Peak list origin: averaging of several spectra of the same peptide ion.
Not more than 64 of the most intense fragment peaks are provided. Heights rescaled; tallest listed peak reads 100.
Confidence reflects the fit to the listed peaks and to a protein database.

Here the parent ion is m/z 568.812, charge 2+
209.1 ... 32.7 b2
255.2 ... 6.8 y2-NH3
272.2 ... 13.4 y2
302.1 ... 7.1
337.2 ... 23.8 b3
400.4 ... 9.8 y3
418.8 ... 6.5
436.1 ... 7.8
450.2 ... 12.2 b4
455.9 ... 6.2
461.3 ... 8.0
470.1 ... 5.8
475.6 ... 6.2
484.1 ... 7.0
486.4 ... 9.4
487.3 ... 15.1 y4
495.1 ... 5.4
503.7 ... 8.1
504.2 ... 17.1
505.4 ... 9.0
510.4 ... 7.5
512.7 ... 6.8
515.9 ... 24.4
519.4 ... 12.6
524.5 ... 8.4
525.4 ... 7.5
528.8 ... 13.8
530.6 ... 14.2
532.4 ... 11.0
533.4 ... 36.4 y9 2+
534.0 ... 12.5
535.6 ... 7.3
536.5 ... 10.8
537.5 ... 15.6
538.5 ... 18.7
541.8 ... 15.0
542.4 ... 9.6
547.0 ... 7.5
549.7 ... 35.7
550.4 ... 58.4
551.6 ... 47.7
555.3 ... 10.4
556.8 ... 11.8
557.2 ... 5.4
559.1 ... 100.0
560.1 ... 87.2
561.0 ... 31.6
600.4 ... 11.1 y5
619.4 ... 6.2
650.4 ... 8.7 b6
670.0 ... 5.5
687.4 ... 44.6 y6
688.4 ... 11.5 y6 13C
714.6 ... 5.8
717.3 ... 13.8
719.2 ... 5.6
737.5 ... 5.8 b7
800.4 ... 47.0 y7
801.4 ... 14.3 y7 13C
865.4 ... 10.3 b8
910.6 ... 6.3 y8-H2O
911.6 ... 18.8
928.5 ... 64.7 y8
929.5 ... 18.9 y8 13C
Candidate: AHQISLSQPR
P(correct): 99%
Modifications: none
Chemical formula: C48H81N17O15
Calculated monoisotopic mass: 1135.6098 Da
Share of listed intensity explained: 34%
Bonds covered: 8 of 9
From protein: Flavohemoprotein (SPAC869.02c, Q9URY5)

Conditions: The sample was obtained from Schizosaccharomyces pombe. Fragmentation: CID. Fragment m/z values are accurate only to about 0.5.